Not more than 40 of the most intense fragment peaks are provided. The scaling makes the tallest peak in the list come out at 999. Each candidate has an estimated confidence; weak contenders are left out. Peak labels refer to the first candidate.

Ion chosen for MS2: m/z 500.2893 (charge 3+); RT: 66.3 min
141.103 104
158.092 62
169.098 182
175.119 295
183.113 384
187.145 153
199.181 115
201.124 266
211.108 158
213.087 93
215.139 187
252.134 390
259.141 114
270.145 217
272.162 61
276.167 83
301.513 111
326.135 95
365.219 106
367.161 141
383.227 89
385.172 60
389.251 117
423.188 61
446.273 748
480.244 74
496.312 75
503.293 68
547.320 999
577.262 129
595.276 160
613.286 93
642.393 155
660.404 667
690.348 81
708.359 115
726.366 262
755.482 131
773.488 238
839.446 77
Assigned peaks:
y1 +R: 175.119
y2 +T: 276.167
y3 +L: 389.251
y4 +G: 446.273
y5 +T: 547.320
y6 +L: 660.404
y7 +L: 773.488
b6: 613.286
b7 +L: 726.366
b8 +L: 839.446
y1-NH3: 158.092
y2-NH3: 259.141
y6-H2O: 642.393
y7-H2O: 755.482
b2-H2O: 211.108
b3-H2O: 326.135
b4-H2O: 423.188
b6-H2O: 595.276
b7-H2O: 708.359
a2: 201.124
int(PA-CO): 141.103
int(PA): 169.098
int(TL-CO): 187.145
int(DP): 213.087
int(TL): 215.139
int(PAT-H2O): 252.134
int(PAT): 270.145
int(LTG): 272.162
int(PATL): 383.227
int(DPAT): 385.172
int(PATLL): 496.312
Rank 1: EVDPATLLLTGLTR
How sure: near certain
Monoisotopic mass: 1497.8403 Da
Share of listed intensity explained: 84%
Bond coverage: 8 of 13
Protein match: Metallopeptidase TldD-related protein (OGH68_07900, A0ABY6I3R9)
Taxon: Streptomyces peucetius
Precursor neutral mass: 1497.846 Da
Order taken from the database: E1-T6

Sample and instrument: Species sampled: Streptomyces peucetius subsp. caesius. The digesting enzyme was trypsin. The fragmentation method was HCD, and the measurements were made on Q Exactive HF.